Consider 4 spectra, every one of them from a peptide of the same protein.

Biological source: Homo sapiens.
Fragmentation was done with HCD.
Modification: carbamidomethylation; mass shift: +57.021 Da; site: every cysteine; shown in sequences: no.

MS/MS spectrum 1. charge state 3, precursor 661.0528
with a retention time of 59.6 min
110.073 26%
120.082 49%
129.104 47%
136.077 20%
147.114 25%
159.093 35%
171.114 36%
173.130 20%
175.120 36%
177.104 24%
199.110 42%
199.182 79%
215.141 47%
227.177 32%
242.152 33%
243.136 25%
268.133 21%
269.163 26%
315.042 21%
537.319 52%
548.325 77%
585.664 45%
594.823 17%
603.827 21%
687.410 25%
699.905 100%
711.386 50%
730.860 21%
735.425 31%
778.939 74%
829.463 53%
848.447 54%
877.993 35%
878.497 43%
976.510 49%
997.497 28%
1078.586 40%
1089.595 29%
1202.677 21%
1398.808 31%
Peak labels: 110.073 -> imm. H | 136.077 -> imm. Y | 171.114 -> int PT-CO | 175.120 -> y1 | 199.110 -> int PT | 199.182 -> a2 | 227.177 -> b2 | 242.152 -> int LQ | 548.325 -> y4 | 585.664 -> y15^3+ | 699.905 -> y11^2+ | 711.386 -> y5 | 735.425 -> y12^2+ | 778.939 -> y13^2+ | 829.463 -> y14^2+ | 848.447 -> y6 | 877.993 -> y15^2+ | 878.497 -> y15^2+ M+1 | 976.510 -> y7 | 1089.595 -> y8 | 1202.677 -> y9 | 1398.808 -> y11
Best hit: LLPTSAPVLLQHYPLYR (99%)

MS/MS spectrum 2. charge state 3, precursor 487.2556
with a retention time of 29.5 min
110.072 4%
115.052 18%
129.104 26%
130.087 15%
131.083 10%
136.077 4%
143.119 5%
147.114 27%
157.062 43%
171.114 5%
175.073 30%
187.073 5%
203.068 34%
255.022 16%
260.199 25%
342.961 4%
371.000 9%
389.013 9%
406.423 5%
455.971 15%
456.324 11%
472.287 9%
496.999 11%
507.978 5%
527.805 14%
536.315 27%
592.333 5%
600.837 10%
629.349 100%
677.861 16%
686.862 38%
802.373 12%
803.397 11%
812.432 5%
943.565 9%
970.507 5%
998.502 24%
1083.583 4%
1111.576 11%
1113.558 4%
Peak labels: 129.104 -> y1-H2O | 130.087 -> y1-NH3 | 147.114 -> y1 | 175.073 -> a2 | 187.073 -> int GE | 203.068 -> b2 | 260.199 -> y2 | 456.324 -> y4 | 472.287 -> y8^2+ | 527.805 -> y9-NH3^2+ | 536.315 -> y9^2+ | 600.837 -> y10^2+ | 629.349 -> y11^2+ | 677.861 -> y12-H2O^2+ | 686.862 -> y12^2+ | 943.565 -> y8
Best hit: SDGEQTTREPVLK (99%)

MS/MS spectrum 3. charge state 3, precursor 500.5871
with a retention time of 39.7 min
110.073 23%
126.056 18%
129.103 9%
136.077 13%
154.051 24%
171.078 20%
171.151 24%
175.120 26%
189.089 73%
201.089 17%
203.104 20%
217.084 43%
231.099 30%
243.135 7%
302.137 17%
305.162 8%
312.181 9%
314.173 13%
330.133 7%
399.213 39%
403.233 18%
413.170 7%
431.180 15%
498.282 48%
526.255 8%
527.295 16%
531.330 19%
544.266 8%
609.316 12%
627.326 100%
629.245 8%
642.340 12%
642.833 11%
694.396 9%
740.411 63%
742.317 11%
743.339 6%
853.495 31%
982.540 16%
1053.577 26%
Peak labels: 110.073 -> imm. H | 175.120 -> y1 | 189.089 -> a2 | 201.089 -> int EA | 203.104 -> int ET-CO | 217.084 -> b2 | 231.099 -> int ET | 243.135 -> int EL | 302.137 -> int TEA | 305.162 -> y5-H2O^2+ | 312.181 -> y2 | 314.173 -> int AEL | 330.133 -> int EAE | 399.213 -> y3 | 431.180 -> int ETEA | 498.282 -> y4 | 527.295 -> y9^2+ | 609.316 -> y5-H2O | 627.326 -> y5 | 629.245 -> b6-H2O | 642.340 -> y11^2+ | 740.411 -> y6 | 853.495 -> y7 | 982.540 -> y8 | 1053.577 -> y9
Best hit: SETEAELIEVSHR (99%)

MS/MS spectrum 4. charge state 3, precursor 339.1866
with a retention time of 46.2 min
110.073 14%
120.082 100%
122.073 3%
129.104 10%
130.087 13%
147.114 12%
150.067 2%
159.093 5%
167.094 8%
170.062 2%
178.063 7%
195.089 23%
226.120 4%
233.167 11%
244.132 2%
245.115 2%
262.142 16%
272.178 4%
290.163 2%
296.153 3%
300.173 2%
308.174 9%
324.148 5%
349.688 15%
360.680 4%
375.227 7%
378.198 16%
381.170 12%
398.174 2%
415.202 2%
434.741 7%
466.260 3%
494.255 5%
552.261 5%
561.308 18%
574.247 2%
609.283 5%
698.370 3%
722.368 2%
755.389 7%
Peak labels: 110.073 -> imm. H | 120.082 -> imm. F | 129.104 -> y1-H2O | 130.087 -> y1-NH3 | 147.114 -> y1 | 159.093 -> imm. W | 167.094 -> int GH-CO | 195.089 -> int GH | 233.167 -> a2 | 244.132 -> y2-H2O | 245.115 -> y2-NH3 | 262.142 -> y2 | 290.163 -> y7^3+ | 296.153 -> int HW-CO | 300.173 -> b3-H2O | 308.174 -> int LGH | 324.148 -> int HW | 349.688 -> y5^2+ | 375.227 -> y3 | 378.198 -> y6^2+ | 381.170 -> int GHW | 415.202 -> int WLD | 434.741 -> y7^2+ | 494.255 -> int LGHW | 552.261 -> int HWLD | 561.308 -> y4 | 698.370 -> y5 | 755.389 -> y6
Best hit: FLGHWLDK (99%)

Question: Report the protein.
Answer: Metallophosphoesterase 1 (MPPE1, Q53F39).

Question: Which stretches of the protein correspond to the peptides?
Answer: SDGEQTTREPVLK (59-71), FLGHWLDK (84-91), SETEAELIEVSHR (208-220), LLPTSAPVLLQHYPLYR (238-254).

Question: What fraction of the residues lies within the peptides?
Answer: covered=51; length=396 residues; coverage=13%